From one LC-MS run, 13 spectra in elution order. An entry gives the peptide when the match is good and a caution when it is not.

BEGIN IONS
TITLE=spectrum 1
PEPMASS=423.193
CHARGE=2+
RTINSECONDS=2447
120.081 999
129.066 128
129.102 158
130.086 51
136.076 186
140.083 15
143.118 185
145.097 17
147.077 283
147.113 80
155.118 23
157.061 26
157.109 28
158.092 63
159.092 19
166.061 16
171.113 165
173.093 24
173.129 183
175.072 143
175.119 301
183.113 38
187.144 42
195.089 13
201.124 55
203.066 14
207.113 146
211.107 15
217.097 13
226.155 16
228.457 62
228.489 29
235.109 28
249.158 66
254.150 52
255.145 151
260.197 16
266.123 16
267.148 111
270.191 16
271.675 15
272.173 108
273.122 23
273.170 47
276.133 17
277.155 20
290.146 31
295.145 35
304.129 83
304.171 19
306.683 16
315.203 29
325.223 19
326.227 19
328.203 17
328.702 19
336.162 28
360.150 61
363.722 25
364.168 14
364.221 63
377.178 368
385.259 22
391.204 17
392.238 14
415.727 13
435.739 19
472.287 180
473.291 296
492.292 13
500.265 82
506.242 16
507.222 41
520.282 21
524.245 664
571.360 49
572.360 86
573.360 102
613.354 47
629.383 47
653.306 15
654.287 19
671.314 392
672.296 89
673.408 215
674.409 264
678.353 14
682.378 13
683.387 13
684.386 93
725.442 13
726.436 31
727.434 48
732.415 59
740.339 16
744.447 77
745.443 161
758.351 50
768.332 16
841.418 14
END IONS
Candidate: SSFFSDR - very strong
Explained intensity: 48%
Source protein: ATP-dependent RNA helicase DDX3X (DDX3X, O00571)
Assignments:
| m/z | ion |
|---|---|
| 120.08 | imm. F |
| 147.08 | a2 |
| 157.06 | b2-H2O |
| 157.11 | y1-H2O |
| 158.09 | y1-NH3 |
| 175.07 | b2 |
| 175.12 | y1 |
| 203.07 | SD internal |
| 207.11 | SF-CO internal |
| 217.10 | SF-H2O internal |
| 235.11 | SF internal |
| 267.15 | FF-CO internal |
| 273.12 | y2-NH3 |
| 290.15 | y2 |
| 295.15 | FF internal |
| 304.13 | b3-H2O |
| 336.16 | y5 2+ |
| 360.15 | y3-NH3 |
| 377.18 | y3 |
| 506.24 | y4-H2O |
| 507.22 | y4-NH3 |
| 524.25 | y4 |
| 653.31 | y5-H2O |
| 654.29 | y5-NH3 |
| 671.31 | y5 |
| 740.34 | y6-H2O |
| 758.35 | y6 |

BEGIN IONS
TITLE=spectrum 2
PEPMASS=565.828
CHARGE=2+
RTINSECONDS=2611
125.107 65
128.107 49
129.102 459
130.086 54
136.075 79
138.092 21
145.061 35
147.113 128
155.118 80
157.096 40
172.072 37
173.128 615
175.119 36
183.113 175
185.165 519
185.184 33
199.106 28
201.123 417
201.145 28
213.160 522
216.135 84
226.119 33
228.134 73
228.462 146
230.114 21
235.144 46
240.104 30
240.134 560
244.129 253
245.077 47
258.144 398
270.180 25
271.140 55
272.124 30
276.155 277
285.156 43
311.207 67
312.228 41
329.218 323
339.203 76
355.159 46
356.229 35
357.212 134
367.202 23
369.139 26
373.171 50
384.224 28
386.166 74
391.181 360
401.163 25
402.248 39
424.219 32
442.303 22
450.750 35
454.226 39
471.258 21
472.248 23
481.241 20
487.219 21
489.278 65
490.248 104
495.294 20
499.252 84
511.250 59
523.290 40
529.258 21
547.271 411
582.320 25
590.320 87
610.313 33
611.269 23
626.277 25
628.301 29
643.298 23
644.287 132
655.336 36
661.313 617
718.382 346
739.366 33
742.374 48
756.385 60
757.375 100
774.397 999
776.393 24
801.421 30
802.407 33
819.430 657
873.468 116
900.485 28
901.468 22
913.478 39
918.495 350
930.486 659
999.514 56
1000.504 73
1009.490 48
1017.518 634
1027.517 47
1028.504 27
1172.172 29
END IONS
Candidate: no reliable match

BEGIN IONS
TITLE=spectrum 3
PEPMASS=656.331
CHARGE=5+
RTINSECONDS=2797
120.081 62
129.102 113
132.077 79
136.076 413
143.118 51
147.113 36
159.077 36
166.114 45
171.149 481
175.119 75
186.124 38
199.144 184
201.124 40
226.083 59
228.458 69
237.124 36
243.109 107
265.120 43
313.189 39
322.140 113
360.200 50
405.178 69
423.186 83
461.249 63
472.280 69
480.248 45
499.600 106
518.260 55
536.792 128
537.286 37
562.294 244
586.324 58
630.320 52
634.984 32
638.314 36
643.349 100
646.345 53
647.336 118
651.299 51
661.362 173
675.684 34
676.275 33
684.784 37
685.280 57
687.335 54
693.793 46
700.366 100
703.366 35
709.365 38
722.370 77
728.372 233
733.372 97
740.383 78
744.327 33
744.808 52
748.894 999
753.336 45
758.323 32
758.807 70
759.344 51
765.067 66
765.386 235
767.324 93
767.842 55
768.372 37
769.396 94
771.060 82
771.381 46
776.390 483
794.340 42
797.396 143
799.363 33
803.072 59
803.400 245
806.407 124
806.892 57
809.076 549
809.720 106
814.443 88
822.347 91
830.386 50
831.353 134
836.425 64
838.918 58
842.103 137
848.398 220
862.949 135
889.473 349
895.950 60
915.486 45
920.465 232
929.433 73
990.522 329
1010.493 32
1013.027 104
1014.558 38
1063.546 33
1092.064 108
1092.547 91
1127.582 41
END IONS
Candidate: not identified

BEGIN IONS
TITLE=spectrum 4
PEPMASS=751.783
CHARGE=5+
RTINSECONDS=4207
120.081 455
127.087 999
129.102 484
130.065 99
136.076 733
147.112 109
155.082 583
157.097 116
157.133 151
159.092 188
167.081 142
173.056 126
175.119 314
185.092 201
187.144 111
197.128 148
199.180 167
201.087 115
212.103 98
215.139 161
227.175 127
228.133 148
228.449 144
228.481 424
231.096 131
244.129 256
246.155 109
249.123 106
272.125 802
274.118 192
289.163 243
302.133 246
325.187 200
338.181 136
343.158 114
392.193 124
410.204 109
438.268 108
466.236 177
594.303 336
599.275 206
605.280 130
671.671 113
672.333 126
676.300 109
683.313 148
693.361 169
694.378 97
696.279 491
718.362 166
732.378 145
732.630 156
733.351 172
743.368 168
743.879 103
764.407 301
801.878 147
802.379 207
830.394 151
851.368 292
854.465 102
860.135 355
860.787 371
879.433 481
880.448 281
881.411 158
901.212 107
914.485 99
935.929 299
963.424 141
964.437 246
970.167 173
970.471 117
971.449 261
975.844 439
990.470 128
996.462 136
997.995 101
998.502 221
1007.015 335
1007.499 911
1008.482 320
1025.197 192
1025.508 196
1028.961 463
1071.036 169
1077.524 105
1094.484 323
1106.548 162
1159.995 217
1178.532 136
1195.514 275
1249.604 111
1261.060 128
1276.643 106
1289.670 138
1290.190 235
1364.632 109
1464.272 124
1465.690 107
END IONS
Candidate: GPPSASWFPSYPNLIKPTLVHTDATIIHDGHEEK - very strong
Explained intensity: 38%
Source protein: Integrator complex subunit 6-like (INTS6L, Q5JSJ4)
Assignments:
| m/z | ion |
|---|---|
| 120.08 | imm. F |
| 127.09 | a2 |
| 129.10 | y1-H2O |
| 136.08 | imm. Y |
| 147.11 | y1 |
| 155.08 | b2 |
| 159.09 | imm. W |
| 325.19 | PNL internal |
| 338.18 | VHT internal |
| 343.16 | PSAS internal |
| 392.19 | b5-H2O |
| 410.20 | b5 |
| 438.27 | PNLI internal |
| 599.28 | y5 |
| 671.67 | y18 3+ |
| 672.33 | PSYPNL internal |
| 683.31 | b7 |
| 733.35 | y13 2+ |
| 801.88 | y14 2+ |
| 802.38 | y14 2+ isotope |
| 830.39 | b8 |
| 851.37 | y7 |
| 860.14 | y23 3+ |
| 914.49 | y24 3+ |
| 964.44 | y8 |
| 975.84 | y26 3+ |
| 996.46 | b10-H2O |
| 998.00 | y18-H2O 2+ |
| 998.50 | y18-NH3 2+ |
| 1007.02 | y18 2+ |
| 1071.04 | y19 2+ |
| 1077.52 | y9 |
| 1249.60 | y11 |
| 1289.67 | y23 2+ |
| 1364.63 | y12 |
| 1465.69 | y13 |

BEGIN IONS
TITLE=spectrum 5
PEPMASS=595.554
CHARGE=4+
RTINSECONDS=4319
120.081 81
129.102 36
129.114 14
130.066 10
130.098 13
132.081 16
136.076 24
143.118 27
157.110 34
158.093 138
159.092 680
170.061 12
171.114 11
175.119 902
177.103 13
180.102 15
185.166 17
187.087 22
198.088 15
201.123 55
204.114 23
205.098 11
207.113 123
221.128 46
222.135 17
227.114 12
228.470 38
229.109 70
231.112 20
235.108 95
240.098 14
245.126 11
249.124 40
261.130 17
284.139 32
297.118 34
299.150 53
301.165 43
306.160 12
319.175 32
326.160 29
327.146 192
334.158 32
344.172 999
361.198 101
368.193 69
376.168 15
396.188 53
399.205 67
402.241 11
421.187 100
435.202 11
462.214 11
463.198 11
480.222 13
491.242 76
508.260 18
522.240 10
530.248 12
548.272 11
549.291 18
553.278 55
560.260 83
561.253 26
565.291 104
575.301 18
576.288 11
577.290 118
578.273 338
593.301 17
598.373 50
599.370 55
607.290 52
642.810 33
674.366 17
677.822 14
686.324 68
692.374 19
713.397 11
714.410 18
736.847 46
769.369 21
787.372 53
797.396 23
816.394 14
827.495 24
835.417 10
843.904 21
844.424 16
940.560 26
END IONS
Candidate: no peptide assigned

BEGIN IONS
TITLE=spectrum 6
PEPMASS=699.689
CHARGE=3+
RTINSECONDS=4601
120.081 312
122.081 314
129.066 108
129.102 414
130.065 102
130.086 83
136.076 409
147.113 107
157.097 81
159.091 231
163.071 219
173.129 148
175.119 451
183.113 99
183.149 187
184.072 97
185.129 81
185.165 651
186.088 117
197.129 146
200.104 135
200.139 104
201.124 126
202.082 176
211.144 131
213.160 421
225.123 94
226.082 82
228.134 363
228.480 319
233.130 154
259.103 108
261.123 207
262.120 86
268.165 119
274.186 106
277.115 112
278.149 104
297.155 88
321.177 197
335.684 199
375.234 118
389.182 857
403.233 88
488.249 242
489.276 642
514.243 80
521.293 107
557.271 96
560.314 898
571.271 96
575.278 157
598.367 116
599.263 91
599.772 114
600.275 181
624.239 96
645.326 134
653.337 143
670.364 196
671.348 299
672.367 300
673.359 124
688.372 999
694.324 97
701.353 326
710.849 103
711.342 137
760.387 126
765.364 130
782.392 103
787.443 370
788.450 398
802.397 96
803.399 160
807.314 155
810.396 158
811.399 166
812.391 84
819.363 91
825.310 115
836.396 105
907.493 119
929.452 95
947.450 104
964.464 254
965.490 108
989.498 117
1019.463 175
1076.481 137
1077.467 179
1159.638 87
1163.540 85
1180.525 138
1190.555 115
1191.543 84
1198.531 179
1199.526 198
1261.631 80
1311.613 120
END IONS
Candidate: none found

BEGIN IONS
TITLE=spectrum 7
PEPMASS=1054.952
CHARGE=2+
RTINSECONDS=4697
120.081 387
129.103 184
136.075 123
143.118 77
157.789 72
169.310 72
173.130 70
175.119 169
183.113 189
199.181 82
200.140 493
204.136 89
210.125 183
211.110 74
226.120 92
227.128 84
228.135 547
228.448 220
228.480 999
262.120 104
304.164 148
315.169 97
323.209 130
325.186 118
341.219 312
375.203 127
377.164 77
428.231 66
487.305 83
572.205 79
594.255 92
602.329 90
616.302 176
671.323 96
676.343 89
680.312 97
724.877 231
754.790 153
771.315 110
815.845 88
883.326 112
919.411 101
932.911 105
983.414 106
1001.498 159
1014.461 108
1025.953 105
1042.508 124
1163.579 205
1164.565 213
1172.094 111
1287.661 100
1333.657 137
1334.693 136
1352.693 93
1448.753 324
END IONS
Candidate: no reliable match

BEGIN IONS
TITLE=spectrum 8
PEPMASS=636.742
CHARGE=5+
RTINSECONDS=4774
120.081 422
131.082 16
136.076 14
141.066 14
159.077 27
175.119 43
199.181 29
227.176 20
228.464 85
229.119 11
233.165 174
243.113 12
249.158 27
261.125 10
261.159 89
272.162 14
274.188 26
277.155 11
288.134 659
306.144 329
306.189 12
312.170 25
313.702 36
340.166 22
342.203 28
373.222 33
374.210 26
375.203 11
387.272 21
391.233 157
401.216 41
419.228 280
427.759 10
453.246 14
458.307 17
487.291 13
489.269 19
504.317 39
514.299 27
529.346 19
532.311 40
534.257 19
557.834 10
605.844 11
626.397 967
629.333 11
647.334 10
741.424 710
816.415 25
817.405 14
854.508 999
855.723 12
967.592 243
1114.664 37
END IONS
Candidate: unidentified

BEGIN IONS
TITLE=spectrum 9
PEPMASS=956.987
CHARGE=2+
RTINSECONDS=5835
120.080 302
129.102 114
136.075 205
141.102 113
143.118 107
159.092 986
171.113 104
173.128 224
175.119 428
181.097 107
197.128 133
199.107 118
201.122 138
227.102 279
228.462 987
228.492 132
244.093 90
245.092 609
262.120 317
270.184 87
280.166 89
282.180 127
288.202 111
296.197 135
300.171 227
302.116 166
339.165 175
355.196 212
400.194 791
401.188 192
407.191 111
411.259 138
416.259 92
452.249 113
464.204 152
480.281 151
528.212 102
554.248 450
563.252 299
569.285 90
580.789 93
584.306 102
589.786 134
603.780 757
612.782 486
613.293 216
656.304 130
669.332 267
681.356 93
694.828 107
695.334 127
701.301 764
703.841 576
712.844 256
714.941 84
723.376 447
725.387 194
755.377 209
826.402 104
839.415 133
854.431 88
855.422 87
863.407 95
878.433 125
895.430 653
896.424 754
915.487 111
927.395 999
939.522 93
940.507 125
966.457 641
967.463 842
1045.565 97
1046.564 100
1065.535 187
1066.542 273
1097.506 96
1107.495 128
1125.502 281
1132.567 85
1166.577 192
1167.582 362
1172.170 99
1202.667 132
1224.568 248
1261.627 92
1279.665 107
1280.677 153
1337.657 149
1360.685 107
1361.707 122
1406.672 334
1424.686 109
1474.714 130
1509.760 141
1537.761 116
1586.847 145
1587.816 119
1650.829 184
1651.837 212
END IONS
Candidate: no peptide assigned

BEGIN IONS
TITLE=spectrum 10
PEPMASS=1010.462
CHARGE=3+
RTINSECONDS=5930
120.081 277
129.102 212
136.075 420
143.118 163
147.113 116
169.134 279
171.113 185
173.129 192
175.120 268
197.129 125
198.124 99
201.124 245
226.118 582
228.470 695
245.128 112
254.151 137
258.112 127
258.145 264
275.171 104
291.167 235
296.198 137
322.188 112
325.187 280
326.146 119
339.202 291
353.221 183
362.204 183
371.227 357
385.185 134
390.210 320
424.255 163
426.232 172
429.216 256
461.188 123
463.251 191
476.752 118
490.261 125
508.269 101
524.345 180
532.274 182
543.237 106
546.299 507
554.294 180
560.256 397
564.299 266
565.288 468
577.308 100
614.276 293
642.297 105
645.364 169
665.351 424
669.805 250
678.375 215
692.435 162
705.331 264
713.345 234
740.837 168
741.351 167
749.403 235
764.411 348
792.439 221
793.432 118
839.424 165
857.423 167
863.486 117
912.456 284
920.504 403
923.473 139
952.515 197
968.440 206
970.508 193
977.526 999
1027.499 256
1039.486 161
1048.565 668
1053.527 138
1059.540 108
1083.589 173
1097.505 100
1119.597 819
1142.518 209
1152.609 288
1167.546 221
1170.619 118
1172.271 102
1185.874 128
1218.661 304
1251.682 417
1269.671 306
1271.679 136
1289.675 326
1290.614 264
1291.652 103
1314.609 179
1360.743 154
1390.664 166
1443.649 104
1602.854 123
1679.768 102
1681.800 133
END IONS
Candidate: no confident match
Several fragments fit a peptide of similar m/z: AVAGEADVPFYYASGSEFDEMFVGVGASR, charge 3, m/z 1010.13; its peaks: b2 171.11, y1 175.12, y4 390.21, y6 546.30, b7 614.28, y7 645.36, b8 713.35, y8 792.44, y9 923.47, y11 1167.55, y12 1314.61, y13 1443.65

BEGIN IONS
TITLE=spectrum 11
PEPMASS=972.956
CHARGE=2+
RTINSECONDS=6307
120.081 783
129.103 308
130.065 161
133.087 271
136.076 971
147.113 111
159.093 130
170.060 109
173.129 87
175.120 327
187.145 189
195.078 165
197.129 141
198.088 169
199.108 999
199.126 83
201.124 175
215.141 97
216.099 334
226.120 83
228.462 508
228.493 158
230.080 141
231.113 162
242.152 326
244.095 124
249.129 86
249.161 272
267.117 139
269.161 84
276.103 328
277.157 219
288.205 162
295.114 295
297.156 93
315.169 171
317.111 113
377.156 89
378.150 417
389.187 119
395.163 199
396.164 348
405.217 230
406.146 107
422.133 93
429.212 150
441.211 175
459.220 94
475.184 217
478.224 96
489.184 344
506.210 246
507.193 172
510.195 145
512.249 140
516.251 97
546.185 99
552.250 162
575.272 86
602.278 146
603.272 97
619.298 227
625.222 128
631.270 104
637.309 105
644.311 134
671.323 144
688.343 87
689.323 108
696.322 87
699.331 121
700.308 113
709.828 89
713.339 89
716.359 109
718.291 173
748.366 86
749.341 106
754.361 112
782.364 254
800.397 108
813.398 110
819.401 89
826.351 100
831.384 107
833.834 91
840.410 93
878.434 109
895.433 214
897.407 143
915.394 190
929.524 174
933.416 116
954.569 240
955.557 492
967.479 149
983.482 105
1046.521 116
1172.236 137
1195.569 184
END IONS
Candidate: not identified

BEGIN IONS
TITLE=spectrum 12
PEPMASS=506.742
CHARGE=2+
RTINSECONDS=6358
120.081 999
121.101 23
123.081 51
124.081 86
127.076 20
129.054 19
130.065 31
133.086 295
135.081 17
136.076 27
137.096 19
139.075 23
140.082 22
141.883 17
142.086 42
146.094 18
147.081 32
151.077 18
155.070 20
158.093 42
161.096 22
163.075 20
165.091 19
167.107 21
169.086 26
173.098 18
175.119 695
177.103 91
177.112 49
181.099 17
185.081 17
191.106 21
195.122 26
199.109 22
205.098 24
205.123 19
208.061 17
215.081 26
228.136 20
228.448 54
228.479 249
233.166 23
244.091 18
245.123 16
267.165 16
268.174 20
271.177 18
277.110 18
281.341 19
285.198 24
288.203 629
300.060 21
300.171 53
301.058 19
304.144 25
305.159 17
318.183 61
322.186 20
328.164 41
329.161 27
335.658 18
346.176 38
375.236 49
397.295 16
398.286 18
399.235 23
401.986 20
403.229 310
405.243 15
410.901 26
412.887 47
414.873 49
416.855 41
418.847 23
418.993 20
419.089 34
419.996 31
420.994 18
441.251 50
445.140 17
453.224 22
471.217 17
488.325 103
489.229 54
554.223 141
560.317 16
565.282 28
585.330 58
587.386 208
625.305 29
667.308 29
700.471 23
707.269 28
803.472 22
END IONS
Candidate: unknown

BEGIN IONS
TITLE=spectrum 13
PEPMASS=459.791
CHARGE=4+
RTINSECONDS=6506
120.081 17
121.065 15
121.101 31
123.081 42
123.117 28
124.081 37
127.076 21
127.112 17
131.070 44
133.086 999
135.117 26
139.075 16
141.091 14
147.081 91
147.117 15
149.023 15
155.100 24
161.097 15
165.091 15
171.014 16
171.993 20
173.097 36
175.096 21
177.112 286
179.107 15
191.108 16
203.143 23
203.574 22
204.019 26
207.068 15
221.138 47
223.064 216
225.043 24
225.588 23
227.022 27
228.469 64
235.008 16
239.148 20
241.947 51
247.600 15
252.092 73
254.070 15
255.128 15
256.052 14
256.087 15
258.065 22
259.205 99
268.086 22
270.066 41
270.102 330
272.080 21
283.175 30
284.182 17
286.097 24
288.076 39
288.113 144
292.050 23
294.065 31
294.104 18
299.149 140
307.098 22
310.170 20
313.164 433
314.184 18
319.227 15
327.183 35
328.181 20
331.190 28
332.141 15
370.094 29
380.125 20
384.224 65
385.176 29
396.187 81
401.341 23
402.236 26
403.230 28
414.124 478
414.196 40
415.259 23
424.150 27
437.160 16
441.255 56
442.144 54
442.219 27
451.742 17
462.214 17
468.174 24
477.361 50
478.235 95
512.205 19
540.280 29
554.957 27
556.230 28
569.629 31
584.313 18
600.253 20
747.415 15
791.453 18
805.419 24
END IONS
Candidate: unknown

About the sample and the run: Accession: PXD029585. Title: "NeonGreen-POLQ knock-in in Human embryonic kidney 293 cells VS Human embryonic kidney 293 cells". The sample was sourced from Homo sapiens. The sample: strain: HEK-293T; material: nuclear extract; extract: mNeonGreen-Trap immunoprecipitation. Digestion protease: trypsin. Mass spectrometer: Orbitrap Exploris 480. Fragmentation method: HCD.